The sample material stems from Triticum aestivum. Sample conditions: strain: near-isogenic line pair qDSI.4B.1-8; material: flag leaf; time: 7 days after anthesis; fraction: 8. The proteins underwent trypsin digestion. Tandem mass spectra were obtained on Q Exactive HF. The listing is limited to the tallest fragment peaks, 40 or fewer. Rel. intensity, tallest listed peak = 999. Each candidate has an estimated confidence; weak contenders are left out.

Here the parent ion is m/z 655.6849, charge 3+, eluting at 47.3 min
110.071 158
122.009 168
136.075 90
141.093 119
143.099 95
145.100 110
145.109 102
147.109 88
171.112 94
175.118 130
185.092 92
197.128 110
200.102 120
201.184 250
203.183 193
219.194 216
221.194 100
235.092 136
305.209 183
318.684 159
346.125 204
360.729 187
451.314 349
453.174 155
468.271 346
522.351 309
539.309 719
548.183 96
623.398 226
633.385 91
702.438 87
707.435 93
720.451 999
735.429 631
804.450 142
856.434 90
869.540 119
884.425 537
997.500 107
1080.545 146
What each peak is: 451.31 = y1 +K[iTRAQ8plex], 522.35 = y2 +A, 623.40 = y3 +T, 720.45 = y4 +P, 360.73 = y4^2+, 468.27 = b1 +[iTRAQ8plex]-Y, 539.31 = b2 +A, 735.43 = b4 +PV, 884.43 = b5 +C[Methylthio], 997.50 = b6 +I, 702.44 = y4-H2O, 1080.55 = b7-H2O, 707.44 = a4, 856.43 = a5, 197.13 = int(PV), 346.13 = int(PVC[Methylthio]), 136.08 = Imm-Y, 305.21 = tag ion
First choice: [iTRAQ8plex]-YAPVC[Methylthio]ITM[Oxidation]PTAK[iTRAQ8plex]
Certainty: 99%
Monoisotopic mass: 1964.0395 Da | Intensity explained: 65% | Cleavages seen: 9 of 11 | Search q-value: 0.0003 | Residues the ladder does not order: P3-V4, T7-M8